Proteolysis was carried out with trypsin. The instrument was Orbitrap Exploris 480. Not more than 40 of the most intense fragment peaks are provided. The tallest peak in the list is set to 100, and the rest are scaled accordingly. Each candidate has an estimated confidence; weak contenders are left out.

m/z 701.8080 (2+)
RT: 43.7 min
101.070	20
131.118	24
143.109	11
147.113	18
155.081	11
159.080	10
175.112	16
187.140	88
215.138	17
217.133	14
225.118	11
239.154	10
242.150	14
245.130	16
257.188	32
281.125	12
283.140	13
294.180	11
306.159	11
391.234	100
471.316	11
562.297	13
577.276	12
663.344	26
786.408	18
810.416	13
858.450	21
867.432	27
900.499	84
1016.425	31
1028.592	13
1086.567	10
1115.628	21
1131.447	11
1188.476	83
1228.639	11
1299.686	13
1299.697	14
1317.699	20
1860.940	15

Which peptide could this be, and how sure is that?
* TLGDC[+45.9877]GFTSQTAR	almost certain, 99%

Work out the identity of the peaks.
562.297 y5+ | 663.344 y6+ +T | 810.416 y7+ +F | 867.432 y8+ +G | 1016.425 y9+ +C[+45.9877] | 1131.447 y10+ +D | 1188.476 y11+ +G | 215.138 b2+ +TL | 101.070 imm. Q